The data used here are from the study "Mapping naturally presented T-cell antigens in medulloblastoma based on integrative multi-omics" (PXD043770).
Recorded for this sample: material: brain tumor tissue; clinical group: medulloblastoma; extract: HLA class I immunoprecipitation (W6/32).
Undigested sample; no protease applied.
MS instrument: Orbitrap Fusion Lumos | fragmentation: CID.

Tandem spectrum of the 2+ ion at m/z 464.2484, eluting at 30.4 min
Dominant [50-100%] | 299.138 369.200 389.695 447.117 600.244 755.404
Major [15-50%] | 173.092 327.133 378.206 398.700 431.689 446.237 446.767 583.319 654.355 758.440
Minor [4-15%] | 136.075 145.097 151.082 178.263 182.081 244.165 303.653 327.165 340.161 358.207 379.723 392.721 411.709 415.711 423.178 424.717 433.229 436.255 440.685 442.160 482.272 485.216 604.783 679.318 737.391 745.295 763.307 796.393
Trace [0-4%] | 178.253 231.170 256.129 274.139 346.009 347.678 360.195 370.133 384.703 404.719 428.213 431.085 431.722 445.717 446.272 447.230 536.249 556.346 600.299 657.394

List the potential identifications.
TATATNHVL
Estimated confidence: 99%
Other candidates: none found

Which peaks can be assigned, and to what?
231.17 is y2, 482.27 is y4, 583.32 is y5, 654.36 is y6, 755.40 is y7, 378.21 is y7^2+, 173.09 is b2, 274.14 is b3, 796.39 is b8, 398.70 is b8^2+, 737.39 is y7-H2O, 369.20 is y7-H2O^2+, 404.72 is y8-H2O^2+, 256.13 is b3-H2O, 327.17 is b4-H2O, 428.21 is b5-H2O, 679.32 is b7-H2O, 340.16 is b7-H2O^2+, 389.70 is b8-H2O^2+, 145.10 is a2
Probably co-isolated: AVTTVVNPK/2 at m/z 464.78, with 244.17 is y2, 358.21 is y3, 556.35 is y5, 657.39 is y6, 758.44 is y7